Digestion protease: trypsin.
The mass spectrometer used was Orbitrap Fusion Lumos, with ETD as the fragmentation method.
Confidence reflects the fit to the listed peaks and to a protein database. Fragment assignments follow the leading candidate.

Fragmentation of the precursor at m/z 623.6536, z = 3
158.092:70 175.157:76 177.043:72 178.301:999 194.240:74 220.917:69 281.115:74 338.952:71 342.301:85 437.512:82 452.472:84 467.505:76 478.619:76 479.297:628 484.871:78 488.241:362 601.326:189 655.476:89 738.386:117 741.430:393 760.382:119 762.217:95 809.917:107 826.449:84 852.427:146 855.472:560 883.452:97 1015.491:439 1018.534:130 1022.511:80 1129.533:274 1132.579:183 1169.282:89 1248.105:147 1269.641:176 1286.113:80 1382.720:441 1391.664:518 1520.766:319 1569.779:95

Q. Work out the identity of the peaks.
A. 479.30 = c4, 855.47 = c7, 1391.66 = z11, 1382.72 = c11, 1015.49 = z8, 741.43 = c6, 488.24 = z4, 1520.77 = z12+H, 1129.53 = z9, 601.33 = z5, 1132.58 = c9, 1269.64 = c10, 852.43 = z7, 1018.53 = c8, 760.38 = z12++, 738.39 = z6, 809.92 = z13++, 883.45 = z14++

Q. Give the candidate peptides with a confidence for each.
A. SFVKVYNYNHLMPTR
Estimated confidence: confident
Runners-up: nothing close

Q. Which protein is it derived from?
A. Large ribosomal subunit protein eL27 (RPL27, P61353), residues 70 to 84.

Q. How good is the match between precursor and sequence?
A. m/z calculated: 623.6541. Resulting error: -0.7 ppm.

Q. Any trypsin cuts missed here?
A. The number of missed sites is 1: after K4.

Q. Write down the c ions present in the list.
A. c4, c6, c7, c8, c9, c10 and c11.